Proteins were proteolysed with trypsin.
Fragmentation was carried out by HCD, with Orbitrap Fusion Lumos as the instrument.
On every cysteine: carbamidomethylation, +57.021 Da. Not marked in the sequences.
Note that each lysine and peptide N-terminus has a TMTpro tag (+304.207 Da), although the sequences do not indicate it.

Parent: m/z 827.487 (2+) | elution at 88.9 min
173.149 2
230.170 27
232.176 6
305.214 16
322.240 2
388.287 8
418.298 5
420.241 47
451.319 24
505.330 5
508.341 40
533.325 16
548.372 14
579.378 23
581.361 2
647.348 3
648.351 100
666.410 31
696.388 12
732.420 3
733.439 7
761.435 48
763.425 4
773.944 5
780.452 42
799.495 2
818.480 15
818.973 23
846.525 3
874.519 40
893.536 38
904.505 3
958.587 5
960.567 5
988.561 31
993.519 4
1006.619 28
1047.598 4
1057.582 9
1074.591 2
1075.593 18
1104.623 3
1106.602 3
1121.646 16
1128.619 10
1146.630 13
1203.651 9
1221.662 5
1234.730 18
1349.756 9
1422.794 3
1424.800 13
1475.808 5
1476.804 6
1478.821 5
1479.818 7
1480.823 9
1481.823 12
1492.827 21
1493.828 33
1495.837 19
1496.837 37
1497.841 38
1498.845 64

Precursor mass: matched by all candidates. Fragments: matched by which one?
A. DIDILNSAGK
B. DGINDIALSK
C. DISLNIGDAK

A, i.e. DIDILNSAGK. Looking at matched b and y ions, we get 18 for A, 4 for B and 8 for C.

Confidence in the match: 99%
Annotated peaks: {"305.21": "intact tag", "420.24": "b1", "451.32": "y1", "505.33": "a2", "508.34": "y2", "533.33": "b2", "579.38": "y3", "648.35": "b3", "666.41": "y4", "733.44": "a4", "761.44": "b4", "763.43": "y5-NH3", "780.45": "y5", "818.48": "precursor-H2O 2+", "818.97": "precursor-NH3 2+", "846.53": "a5", "874.52": "b5", "893.54": "y6", "960.57": "a6", "988.56": "b6", "1006.62": "y7", "1047.60": "a7", "1057.58": "b7-H2O", "1075.59": "b7", "1104.62": "y8-NH3", "1121.65": "y8", "1128.62": "b8-H2O", "1146.63": "b8", "1203.65": "b9", "1234.73": "y9"}